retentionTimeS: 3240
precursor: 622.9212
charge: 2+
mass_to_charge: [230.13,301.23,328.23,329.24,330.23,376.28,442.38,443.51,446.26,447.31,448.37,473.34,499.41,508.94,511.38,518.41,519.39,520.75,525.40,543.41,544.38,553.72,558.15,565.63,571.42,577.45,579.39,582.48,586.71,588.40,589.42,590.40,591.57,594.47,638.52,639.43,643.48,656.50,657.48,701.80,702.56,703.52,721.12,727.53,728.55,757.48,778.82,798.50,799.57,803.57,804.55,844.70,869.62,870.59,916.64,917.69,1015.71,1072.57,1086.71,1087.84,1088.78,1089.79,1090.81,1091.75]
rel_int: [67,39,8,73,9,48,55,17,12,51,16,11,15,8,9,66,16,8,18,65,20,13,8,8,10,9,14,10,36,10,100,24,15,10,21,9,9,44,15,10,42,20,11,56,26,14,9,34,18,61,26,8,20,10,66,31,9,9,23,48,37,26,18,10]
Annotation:
- a_1, 301.23
- b_1, 329.24
- y_1, 376.28
- b_2, 442.38
- b_2 isotope, 443.51
- y_2, 447.31
- y_2 isotope, 448.37
- y_3, 518.41
- y_3 isotope, 519.39
- b_3-H2O, 525.40
- b_3, 543.41
- b_3 isotope, 544.38
- y_4, 589.42
- y_4 isotope, 590.40
- b_4-H2O, 638.52
- b_4-H2O isotope, 639.43
- b_4, 656.50
- b_4 isotope, 657.48
- y_5, 702.56
- y_5 isotope, 703.52
- b_5, 727.53
- b_5 isotope, 728.55
- b_6, 798.50
- b_6 isotope, 799.57
- y_6, 803.57
- y_6 isotope, 804.55
- b_7, 869.62
- b_7 isotope, 870.59
- y_7, 916.64
- y_7 isotope, 917.69
Proposed peptide: [+229.1629]-VLTLAAAK[+229.1629] [0.99]
PTMs: a TMT 6/10/11-plex tag on the N-terminus and a TMT 6/10/11-plex tag on K8 | Molecular formula: C52[13C]8H107N11[15N]2O14 | Monoisotopic mass: 1243.8270 Da | Source protein: Chloride channel protein (PECAL_6P15670, A0A8J2X7H0) | Location: 333-340 | Residues whose order the peaks leave open: none

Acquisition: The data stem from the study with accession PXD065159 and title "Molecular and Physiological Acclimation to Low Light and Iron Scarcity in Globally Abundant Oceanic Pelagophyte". The biological source of the sample is Pelagomonas calceolata. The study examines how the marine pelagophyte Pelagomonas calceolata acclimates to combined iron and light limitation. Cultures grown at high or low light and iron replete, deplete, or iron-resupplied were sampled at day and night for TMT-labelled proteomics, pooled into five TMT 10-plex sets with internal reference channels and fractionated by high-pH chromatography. Cell pellets lysed, proteins reduced, alkylated, trypsin digested, C18 desalted, TMT10plex labelled with pooled reference channels, five sets fractionated by high-pH C18 and analysed on an LTQ Orbitrap Velos. Enzymatic digestion was performed using trypsin. Instrument: LTQ Orbitrap Velos; fragmentation: CID. Fragment m/z values are accurate only to about 0.5.